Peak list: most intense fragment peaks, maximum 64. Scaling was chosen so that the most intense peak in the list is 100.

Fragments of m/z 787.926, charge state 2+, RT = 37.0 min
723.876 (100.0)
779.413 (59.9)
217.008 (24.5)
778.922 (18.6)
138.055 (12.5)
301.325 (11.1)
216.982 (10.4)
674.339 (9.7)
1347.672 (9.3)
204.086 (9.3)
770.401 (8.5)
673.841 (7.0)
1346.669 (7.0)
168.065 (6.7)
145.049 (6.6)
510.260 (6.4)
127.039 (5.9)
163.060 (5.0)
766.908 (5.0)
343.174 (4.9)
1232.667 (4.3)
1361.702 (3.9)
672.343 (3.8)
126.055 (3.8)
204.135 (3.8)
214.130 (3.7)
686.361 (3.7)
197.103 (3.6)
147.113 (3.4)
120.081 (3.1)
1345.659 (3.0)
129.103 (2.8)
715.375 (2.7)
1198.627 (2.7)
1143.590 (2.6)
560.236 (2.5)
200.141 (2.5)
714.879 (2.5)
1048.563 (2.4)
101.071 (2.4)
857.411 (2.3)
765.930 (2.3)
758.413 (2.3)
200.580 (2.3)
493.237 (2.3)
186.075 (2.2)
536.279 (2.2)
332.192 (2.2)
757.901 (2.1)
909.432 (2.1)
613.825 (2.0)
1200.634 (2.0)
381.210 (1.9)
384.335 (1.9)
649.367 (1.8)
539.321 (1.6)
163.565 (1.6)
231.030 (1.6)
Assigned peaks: precursor-NH3++ 779.413 | precursor-H2O++ 778.922 | b5-NH3 510.260 | b3 343.174 | y12 1232.667 | y13 1361.702 | y2 204.135 | b2 214.130 | b13++ 686.361 | b2-NH3 197.103 | y1 147.113 | imm(F) 120.081 | y1-H2O 129.103 | b14++ isotope 715.375 | b14++ 714.879 | y10 1048.563 | imm(Q) 101.071 | y5 536.279 | y3 332.192 | b12-NH3++ 613.825 | y6 649.367
Likeliest peptide: GREALGGRELGFQGK (99%)
Intensity explained: 33%
Cleavages seen: 8 of 14
Observed mass: 1573.837 Da
Order not fixed by the main ion series: G1-R2, A4-L5, G6-E9, G11-F12

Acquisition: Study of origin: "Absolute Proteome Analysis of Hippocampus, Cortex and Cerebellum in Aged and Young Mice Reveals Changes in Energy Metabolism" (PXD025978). The sample material stems from Mus musculus. The sample: strain: C57BL/10J; extract: SDS lysate, MED FASP LysC and trypsin digest. Digestion enzyme: trypsin. The peptide ions were fragmented by HCD; the mass spectrometer was Q Exactive HF.